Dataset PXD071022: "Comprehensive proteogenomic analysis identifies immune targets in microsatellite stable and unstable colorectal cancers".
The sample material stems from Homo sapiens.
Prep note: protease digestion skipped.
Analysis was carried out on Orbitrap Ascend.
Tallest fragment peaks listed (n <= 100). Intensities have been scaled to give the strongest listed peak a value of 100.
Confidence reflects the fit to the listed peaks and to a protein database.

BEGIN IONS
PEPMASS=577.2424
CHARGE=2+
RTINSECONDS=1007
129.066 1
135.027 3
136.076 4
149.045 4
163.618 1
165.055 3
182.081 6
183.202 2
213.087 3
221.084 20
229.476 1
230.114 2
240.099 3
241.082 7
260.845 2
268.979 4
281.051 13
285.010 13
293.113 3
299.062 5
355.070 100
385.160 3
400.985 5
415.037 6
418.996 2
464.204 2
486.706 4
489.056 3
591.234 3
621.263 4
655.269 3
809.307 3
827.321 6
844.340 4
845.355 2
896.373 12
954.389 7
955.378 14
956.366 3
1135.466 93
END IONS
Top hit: QEEERDGQY
Probability: 0.90
Calculated mass: 1152.4683 Da
Mass error: +1.6 ppm
Explained intensity: 21%
Backbone bonds with an ion: 3 of 8
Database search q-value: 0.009
Neutral mass: 1152.470 Da
Identified fragments: b8-NH3 (955.378) | y7 (896.373) | b8-H2O (954.389) | b2-NH3 (241.082) | b7-NH3 (827.321) | y1 (182.081) | b8 2+ (486.706) | b7 (844.340) | imm. Y (136.076) | y5-NH3 (621.263) | b5-NH3 (655.269) | b2-H2O (240.099) | b6-H2O 2+ (385.160) | y2-NH3 (293.113) | a2 (230.114)